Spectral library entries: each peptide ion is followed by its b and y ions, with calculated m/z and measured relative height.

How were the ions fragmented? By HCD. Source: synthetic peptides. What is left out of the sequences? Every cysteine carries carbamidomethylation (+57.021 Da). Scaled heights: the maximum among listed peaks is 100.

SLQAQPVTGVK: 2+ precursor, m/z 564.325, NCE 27
147.113 7 y1
201.123 34 b2
246.181 1 y2
300.689 3 y6++
303.203 6 y3
329.182 30 b3
364.719 1 y7++
400.219 18 b4
404.250 11 y4
464.267 30 y9++
503.319 2 y5
520.809 4 y10++
528.278 9 b5
600.372 100 y6
625.330 1 b6
724.399 1 b7
728.430 26 y7
799.467 78 y8
825.446 1 b8
882.468 1 b9
927.526 39 y9
981.536 2 b10
1040.610 1 y10

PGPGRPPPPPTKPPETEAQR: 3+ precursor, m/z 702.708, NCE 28
155.081 3 b2
175.119 5 y1
309.156 1 b4
330.185 9 b7++
374.215 2 y3
378.711 23 b8++
427.238 19 b9++
464.230 100 y8++
465.257 15 b5
475.764 5 b10++
526.288 9 b11++
528.278 6 y9++
562.310 1 b6
590.335 41 b12++
604.305 3 y5
627.328 1 y11++
638.862 12 b13++
675.854 2 y12++
756.415 4 b8
821.433 4 y15++
830.400 20 y7
853.468 2 b9
927.453 48 y8
976.521 2 y18++
1005.032 3 y19++
1051.568 6 b11
1055.548 2 y9
1179.663 19 b12
1253.648 4 y11
1350.701 1 y12

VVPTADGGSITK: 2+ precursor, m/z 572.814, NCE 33
147.113 5 y1
199.144 12 b2
248.160 10 y2
339.177 1 y7++
361.245 2 y3
374.695 1 y8++
425.219 1 y9++
448.277 3 y4
473.746 100 y10++
505.298 3 y5
523.280 1 y11++
562.320 23 y6
677.346 24 y7
748.384 51 y8
849.431 47 y9
946.484 45 y10

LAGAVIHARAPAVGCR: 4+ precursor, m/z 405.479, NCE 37
175.119 82 y1
185.128 16 b2
365.526 28 y10+++
392.171 16 y3
479.256 46 y9++
547.785 100 y10++
562.277 12 y5
604.327 71 y11++
653.862 20 y12++
659.329 20 y6
730.366 18 y7